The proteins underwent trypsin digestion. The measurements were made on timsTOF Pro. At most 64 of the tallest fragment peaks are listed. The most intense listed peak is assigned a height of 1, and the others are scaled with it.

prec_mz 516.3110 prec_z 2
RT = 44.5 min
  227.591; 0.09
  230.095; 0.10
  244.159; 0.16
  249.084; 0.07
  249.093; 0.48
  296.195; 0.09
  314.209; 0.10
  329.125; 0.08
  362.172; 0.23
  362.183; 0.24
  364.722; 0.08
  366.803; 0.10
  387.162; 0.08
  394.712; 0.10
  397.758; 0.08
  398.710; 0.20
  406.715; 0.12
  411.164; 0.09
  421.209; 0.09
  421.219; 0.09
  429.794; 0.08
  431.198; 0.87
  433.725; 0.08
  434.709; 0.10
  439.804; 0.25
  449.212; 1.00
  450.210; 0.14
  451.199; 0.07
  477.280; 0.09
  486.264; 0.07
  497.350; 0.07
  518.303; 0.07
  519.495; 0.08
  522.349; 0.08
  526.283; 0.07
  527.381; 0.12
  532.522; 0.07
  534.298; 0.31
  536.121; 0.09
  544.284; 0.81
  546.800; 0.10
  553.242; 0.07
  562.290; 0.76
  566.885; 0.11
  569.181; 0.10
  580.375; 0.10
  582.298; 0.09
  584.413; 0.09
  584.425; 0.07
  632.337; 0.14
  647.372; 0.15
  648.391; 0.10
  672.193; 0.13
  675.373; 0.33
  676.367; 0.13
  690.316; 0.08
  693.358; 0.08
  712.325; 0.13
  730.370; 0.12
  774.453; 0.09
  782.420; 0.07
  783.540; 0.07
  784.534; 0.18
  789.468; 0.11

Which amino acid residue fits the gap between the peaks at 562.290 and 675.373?
A difference of 113.083 is observed; it matches leucine or isoleucine (L/I), residue mass 113.084.

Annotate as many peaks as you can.
y2 (244.159), y7 (783.540), b2 (249.093), b3 (362.183), b4 (449.212), b5 (562.290), b6 (675.373), b4-18 (431.198), b5-18 (544.284), a4 (421.219), a5 (534.298)

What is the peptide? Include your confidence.
1. [Gln->pyro-Glu]-QHISILLPK	0.98